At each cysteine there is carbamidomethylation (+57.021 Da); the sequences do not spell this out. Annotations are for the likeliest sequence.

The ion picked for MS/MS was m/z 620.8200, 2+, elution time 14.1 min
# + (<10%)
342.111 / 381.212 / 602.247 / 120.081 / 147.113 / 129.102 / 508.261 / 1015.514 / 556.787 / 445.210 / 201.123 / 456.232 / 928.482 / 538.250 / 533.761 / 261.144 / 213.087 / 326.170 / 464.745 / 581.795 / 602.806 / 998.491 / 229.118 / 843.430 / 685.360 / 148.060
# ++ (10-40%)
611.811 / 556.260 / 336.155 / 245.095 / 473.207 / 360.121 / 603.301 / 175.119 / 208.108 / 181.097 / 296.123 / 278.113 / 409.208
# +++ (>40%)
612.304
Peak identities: 612.304 p-NH3^2+ | 611.811 p-H2O^2+ | 175.119 y1 | 208.108 b2-H2O | 296.123 b3-NH3 | 508.261 y8^2+ | 1015.514 y8 | 556.787 y9^2+ | 456.232 y7-NH3^2+ | 928.482 y7 | 533.761 b9^2+ | 464.745 y7^2+ | 998.491 y8-NH3 | 685.360 y5-NH3
First choice: QPSPEEIRER (0.90)
Modified residues: none | Elemental formula: C51H85N17O19 | Theoretical neutral mass: 1239.6208 Da | Explained intensity: 47% | Cleavages seen: 4 of 9 | Source protein: Protein PRRC2C (PRRC2C, Q9Y520) | Position in protein: 498-507 | Stretches of unproven order: P4-E9

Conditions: The biological source of the sample is Homo sapiens. Sample details: strain: HEK293; material: cells; extract: total proteome; method: SILAC labelling; fraction: 06. Digestion enzyme: trypsin. Fragmentation type: HCD.